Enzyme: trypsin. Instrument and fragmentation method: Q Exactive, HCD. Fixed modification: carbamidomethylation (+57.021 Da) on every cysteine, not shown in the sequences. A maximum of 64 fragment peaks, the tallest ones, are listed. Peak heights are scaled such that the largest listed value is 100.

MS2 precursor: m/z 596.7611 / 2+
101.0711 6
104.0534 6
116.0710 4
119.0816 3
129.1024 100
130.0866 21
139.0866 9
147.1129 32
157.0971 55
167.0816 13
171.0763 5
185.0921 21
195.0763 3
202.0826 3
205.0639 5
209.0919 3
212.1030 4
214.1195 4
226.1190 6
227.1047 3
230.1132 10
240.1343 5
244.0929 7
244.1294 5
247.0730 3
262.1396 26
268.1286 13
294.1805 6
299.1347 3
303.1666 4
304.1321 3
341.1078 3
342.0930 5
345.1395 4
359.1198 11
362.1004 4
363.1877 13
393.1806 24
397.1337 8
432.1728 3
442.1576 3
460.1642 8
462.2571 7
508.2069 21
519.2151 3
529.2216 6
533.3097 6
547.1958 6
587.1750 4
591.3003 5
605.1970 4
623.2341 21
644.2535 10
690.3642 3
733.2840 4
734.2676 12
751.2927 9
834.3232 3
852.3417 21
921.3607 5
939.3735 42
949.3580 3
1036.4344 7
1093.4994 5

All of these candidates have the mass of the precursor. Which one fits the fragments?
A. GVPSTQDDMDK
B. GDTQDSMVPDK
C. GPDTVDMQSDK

Best fit: A

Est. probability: 99%
Explained peaks: 129.1024 = a2, 157.0971 = b2, 939.3735 = y8, 147.1129 = y1, 262.1396 = y2, 393.1806 = y3, 185.0921 = internal PS, 623.2341 = y5, 852.3417 = y7, 508.2069 = y4, 130.0866 = y1-NH3, 167.0816 = internal PS-H2O, 734.2676 = y6-NH3, 359.1198 = internal QDD, 644.2535 = internal PSTQDD, 230.1132 = internal TQ, 139.0866 = b2-H2O, 751.2927 = y6, 460.1642 = internal TQDD, 1036.4344 = y9, 244.0929 = internal QD, 104.0534 = imm M, 101.0711 = imm Q, 529.2216 = internal PSTQD, 244.1294 = y2-H2O, 921.3607 = y8-H2O, 212.1030 = internal TQ-H2O, 345.1395 = internal TQD, 362.1004 = internal DDM, 733.2840 = y6-H2O, 432.1728 = internal STQD, 834.3232 = y7-H2O, 247.0730 = internal DM
Probably co-isolated: VGGSSDVEVSEK, 2+, precursor 596.79. Ions: 214.1195 = b3, 363.1877 = y3, 462.2571 = y4, 591.3003 = y5, 690.3642 = y6, 1093.4994 = y11